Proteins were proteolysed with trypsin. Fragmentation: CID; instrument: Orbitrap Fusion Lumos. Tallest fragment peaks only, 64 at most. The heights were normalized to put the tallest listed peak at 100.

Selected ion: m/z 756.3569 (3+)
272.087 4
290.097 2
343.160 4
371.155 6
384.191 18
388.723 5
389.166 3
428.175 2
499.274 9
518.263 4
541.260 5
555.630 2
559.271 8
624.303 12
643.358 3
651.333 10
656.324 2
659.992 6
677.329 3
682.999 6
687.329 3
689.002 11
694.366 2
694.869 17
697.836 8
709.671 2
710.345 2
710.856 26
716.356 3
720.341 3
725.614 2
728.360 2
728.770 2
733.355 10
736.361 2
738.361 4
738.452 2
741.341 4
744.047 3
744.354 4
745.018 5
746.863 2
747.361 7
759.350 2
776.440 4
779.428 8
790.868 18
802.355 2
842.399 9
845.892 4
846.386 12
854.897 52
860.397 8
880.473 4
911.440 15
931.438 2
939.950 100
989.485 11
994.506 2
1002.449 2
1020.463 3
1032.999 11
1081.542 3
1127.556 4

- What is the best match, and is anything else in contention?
  SN[Deamidated]SVGIQDAFPDGSDPTFQKR 98%

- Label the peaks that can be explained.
  939.95 = y17++, 854.90 = y15++, 790.87 = y14++, 911.44 = y16++, 624.30 = y11++, 846.39 = y15-NH3++, 1033.00 = y19++, 989.49 = y18++, 689.00 = y19+++, 733.36 = y13++, 697.84 = y12++, 559.27 = b6+, 371.16 = b4-H2O+, 659.99 = y18+++, 541.26 = b6-H2O+, 388.72 = y6++, 518.26 = y9++, 845.89 = y15-H2O++, 776.44 = y6+, 272.09 = b3-H2O+, 1020.46 = b10+, 687.33 = b7+, 389.17 = b4+, 931.44 = y17-NH3++, 1002.45 = b10-H2O+, 428.18 = b5-H2O+, 802.36 = b8+, 290.10 = b3+